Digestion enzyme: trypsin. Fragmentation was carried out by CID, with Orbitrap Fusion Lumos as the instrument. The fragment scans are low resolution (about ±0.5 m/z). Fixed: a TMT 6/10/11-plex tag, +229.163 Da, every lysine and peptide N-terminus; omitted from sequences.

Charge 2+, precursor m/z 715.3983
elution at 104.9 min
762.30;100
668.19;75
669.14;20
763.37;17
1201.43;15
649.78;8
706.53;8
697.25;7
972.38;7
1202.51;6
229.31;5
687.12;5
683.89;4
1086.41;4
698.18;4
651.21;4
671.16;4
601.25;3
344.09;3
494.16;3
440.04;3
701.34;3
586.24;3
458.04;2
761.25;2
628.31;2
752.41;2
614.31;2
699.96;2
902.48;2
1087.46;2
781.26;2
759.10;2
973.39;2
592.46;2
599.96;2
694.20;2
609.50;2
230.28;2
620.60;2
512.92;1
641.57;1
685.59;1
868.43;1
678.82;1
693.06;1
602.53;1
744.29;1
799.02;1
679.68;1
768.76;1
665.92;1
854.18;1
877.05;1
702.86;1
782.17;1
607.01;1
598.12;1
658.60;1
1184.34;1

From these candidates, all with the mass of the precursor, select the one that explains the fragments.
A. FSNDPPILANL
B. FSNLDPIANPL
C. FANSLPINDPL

(C)
Looking at matched b and y ions, we get 2 for A, 3 for B and 11 for C.

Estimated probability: 99%
Fragment assignments: 762.30 [b5] | 668.19 [y6] | 669.14 [y6 isotope] | 763.37 [b5 isotope] | 1201.43 [b9] | 972.38 [b7] | 1202.51 [b9 isotope] | 1086.41 [b8] | 651.21 [y6-NH3] | 344.09 [y3] | 440.04 [y4-H2O] | 458.04 [y4] | 1087.46 [b8 isotope] | 973.39 [b7 isotope]